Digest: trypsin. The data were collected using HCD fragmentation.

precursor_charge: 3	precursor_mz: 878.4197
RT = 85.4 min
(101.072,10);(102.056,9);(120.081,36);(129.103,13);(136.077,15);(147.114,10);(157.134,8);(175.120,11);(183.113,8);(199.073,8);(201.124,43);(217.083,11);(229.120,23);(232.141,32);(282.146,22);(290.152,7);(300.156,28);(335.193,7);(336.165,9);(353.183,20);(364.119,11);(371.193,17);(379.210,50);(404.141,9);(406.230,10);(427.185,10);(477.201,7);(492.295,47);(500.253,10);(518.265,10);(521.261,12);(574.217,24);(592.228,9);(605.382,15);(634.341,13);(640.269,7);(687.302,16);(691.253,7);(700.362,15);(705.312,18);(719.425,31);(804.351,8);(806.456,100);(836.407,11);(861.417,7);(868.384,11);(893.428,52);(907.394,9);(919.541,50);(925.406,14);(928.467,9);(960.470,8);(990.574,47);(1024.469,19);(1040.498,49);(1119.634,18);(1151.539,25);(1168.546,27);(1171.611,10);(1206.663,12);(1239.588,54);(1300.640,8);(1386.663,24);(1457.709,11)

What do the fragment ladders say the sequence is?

The precursor appears at m/z 878.4197 with charge 3+; its neutral mass is 2632.237 Da.

Stepping through the y ions from the C-terminus, beginning from water plus a proton (19.018):
y1 175.120: +156.102 = R
y2 232.141: +57.021 = G
y3 379.210: +147.069 = F
y4 492.295: +113.085 = L/I
y5 605.382: +113.087 = L/I
y6 719.425: +114.043 = N
y7 806.456: +87.031 = S
y8 919.541: +113.085 = L/I
y9 990.574: +71.033 = A
y10 1119.634: +129.060 = E
y11 1206.663: +87.029 = S
MH+ minus the last y ion: 1426.58 = an unresolved gap

b series, N-terminal residue first, counted from a proton (1.007):
b2 229.120: +228.113 = a gap consistent with D + L/I, or E + V, or M + P
b 592.228: +363.108 = an unresolved gap
b 705.312: +113.084 = L/I
b 868.384: +163.072 = Y
b 925.406: +57.022 = G
b 1024.469: +99.063 = V

b 1024.469 plus y 1206.663 differs from the neutral mass plus two protons by 403.12 = an unresolved gap

These singly charged ions give only part of the sequence: [gap 228.113][gap 363.108]LYGV[gap 403.12]SEALSNLLFGR. L = Leu or Ile.

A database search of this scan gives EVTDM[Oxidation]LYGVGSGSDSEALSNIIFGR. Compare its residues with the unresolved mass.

Gap 228.113 -> EV (228.111)
Gap 363.108 -> TDM[Oxidation] (363.110)
Gap 403.12 -> GSGSD (403.134)
Calculated mass 2632.233 Da; observed 2632.237 Da.

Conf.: 99%
Fragment ions:
| m/z | ion |
|---|---|
| 102.056 | a1 |
| 120.081 | immonium F |
| 136.077 | immonium Y |
| 175.120 | y1 |
| 199.073 | internal-TD-18 |
| 201.124 | a2 |
| 217.083 | internal-TD |
| 229.120 | b2 |
| 232.141 | y2 |
| 364.119 | internal-TDM[Oxidation] |
| 379.210 | y3 |
| 427.185 | b4-18 |
| 477.201 | internal-TDM[Oxidation]L |
| 492.295 | y4 |
| 574.217 | b5-18 |
| 592.228 | b5 |
| 605.382 | y5 |
| 687.302 | b6-18 |
| 705.312 | b6 |
| 719.425 | y6 |
| 806.456 | y7 |
| 868.384 | b7 |
| 907.394 | b8-18 |
| 919.541 | y8 |
| 925.406 | b8 |
| 960.470 | b9-64 |
| 990.574 | y9 |
| 1024.469 | b9 |
| 1119.634 | y10 |
| 1206.663 | y11 |